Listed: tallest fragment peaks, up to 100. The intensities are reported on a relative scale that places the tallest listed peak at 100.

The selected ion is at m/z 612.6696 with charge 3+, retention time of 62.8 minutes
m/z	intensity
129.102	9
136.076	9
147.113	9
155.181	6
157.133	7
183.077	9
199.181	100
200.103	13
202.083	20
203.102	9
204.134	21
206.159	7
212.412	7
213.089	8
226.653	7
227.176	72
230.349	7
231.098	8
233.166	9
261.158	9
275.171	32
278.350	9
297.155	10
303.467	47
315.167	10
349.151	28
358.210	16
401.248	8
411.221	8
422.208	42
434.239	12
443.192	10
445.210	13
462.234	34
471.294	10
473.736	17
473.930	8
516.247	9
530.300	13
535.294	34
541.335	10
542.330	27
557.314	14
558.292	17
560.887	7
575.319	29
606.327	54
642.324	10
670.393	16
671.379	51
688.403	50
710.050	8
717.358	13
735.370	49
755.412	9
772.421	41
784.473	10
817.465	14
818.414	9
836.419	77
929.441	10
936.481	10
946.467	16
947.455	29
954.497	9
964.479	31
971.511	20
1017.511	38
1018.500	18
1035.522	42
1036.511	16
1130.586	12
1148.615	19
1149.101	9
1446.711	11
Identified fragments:
129.102,y1-H2O
147.113,y1
199.181,a2
200.103,int(AQ)
202.083,int(SN)
203.102,int(TE-CO)
204.134,y2
213.089,int(TE-H2O)
227.176,b2
231.098,int(TE)
233.166,int(FL-CO)
261.158,int(FL)
275.171,y3
297.155,int(LSN-H2O)
315.167,int(LSN)
349.151,int(SNF)
358.210,y4-CH4SO
422.208,y4
462.234,int(LSNF)
471.294,y5-CH4SO
473.736,y9-H2O 2+
535.294,y5
541.335,b5
542.330,y6-CH4SO
606.327,y6
670.393,b6-H2O
671.379,b6-NH3
688.403,b6
717.358,y7-H2O
735.370,y7
772.421,y8-CH4SO
818.414,y8-H2O
836.419,y8
946.467,y9-H2O
947.455,y9-NH3
964.479,y9
971.511,y10-CH4SO
1017.511,y10-H2O
1018.500,y10-NH3
1035.522,y10
1130.586,y11-H2O
Peptide candidates:
#1 ILLSNFLAQTEALM(ox)AGK (0.99)
PTMs: oxidation on M14 | Formula: C82H138N20O25S | Theoretical neutral mass: 1834.9863 Da | Precursor mass error: +0.4 ppm | Share of listed intensity explained: 74% | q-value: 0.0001 | Protein match: Glucose-6-phosphate isomerase (Pgi, P52029) | Protein's organism: Drosophila melanogaster | Order taken from the database: L3-N5

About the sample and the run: The sample under study is from Drosophila melanogaster. Recorded for this sample: material: cultured cells; medium: Schneider's Drosophila medium; time: 48 h. The proteins were cleaved with trypsin. Instrument: Q Exactive HF, HCD.